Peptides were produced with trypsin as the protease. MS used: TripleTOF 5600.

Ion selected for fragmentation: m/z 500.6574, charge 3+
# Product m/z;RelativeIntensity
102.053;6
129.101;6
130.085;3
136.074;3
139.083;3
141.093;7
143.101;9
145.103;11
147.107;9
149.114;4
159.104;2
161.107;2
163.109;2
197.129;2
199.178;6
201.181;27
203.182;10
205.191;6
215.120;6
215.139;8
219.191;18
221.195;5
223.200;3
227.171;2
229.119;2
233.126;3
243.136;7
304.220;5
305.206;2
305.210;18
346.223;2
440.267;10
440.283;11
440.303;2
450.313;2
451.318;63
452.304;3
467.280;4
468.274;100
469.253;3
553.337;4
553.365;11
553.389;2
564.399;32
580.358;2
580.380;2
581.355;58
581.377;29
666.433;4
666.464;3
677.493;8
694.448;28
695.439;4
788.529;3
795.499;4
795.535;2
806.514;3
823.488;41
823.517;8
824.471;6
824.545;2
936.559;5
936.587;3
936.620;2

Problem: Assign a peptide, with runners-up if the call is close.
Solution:
#1 [iTRAQ8plex]-YLLELLK[iTRAQ8plex] - 0.99

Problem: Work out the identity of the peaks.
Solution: imm(E) = 102.05, imm(Y) = 136.07, intact tag = 305.21, a_1 = 440.28, y_1 = 451.32, b_1 = 468.27, a_2 = 553.37, y_2 = 564.40, b_2 = 581.36, y_3 = 677.49, b_3 = 694.45, y_4-H2O = 788.53, y_4 = 806.51, b_4 = 823.49, b_5 = 936.56

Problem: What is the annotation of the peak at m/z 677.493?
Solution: The peak at m/z 677.493 is the ion y_3, which here means the last 3 residues (LLK), charge 1+.

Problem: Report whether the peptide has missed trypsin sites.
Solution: Count: 0.

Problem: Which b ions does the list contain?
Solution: b1, b2, b3, b4 and b5.

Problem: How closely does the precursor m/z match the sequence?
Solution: With a calculated m/z of 500.6601, the error comes to -5.4 ppm.